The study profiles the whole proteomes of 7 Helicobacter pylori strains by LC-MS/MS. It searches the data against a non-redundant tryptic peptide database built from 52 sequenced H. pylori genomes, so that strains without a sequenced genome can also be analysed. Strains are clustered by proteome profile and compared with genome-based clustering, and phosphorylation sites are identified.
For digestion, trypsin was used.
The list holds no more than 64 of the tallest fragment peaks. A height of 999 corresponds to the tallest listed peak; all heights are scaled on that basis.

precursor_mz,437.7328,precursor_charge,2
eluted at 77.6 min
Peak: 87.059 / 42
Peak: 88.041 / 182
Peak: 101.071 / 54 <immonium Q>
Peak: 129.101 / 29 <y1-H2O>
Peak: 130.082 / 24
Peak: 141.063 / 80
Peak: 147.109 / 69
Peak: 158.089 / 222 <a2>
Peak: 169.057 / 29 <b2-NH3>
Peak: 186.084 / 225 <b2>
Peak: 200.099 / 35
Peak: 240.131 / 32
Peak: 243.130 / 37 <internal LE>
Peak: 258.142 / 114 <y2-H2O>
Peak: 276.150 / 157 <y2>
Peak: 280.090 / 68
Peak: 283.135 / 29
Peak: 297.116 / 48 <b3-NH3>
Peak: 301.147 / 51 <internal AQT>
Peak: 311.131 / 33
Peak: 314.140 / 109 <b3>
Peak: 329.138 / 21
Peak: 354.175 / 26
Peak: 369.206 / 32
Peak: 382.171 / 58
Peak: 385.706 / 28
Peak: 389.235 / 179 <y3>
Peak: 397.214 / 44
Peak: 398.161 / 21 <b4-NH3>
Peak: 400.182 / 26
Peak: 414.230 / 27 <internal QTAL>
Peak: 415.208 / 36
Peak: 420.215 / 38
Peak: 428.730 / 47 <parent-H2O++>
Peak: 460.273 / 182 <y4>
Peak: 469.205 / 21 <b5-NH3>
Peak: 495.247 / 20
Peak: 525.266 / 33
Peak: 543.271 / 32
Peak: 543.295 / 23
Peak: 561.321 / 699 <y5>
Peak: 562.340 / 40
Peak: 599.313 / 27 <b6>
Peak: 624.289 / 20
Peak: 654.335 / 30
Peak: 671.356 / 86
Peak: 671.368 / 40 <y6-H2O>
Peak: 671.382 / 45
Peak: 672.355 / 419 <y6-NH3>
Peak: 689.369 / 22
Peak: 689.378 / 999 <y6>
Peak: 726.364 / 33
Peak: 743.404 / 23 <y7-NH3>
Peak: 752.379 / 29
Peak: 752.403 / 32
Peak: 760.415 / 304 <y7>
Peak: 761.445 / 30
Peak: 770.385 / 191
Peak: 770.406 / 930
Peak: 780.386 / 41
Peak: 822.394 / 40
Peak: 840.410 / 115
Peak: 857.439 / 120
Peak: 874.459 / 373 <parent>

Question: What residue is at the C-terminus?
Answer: Lysine (K)

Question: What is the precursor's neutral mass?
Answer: 873.451 Da; that is (m/z − 1.00728) times 2.

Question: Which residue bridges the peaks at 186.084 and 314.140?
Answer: It works out to 128.056, which fits glutamine (Q) (residue mass 128.059).

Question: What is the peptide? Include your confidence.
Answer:
- NAQTALEK (confident)

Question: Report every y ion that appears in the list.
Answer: y2, y3, y4, y5, y6 and y7.

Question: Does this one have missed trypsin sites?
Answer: Zero.